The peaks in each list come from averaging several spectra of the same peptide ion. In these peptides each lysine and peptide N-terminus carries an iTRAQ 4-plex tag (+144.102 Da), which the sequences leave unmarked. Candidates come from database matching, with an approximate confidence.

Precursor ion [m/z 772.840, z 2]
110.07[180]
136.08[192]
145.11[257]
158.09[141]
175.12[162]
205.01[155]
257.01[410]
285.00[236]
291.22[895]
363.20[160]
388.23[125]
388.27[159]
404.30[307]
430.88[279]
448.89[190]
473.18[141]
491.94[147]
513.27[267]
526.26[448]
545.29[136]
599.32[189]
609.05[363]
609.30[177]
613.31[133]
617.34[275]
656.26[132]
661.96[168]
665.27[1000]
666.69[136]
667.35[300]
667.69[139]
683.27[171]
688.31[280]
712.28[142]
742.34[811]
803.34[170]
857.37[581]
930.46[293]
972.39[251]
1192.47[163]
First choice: AHGYDDSEYSTR
Reliability: confident
Theoretical neutral mass: 1543.6661 Da; Backbone bonds with an ion: 8 of 11
Explained peaks: 665.27 y11++ | 742.34 y6 | 857.37 y7 | 526.26 y4 | 688.31 b5 | 145.11 tag ion | 972.39 y8 | 136.08 imm(Y) | 110.07 imm(H) | 803.34 b6 | 1192.47 y10 | 175.12 y1 | 363.20 y3 | 158.09 y1-NH3 | 473.18 int(HGYD) | 656.26 y11-H2O++

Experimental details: Biological source: Plasmodium falciparum. Acquired with HCD fragmentation.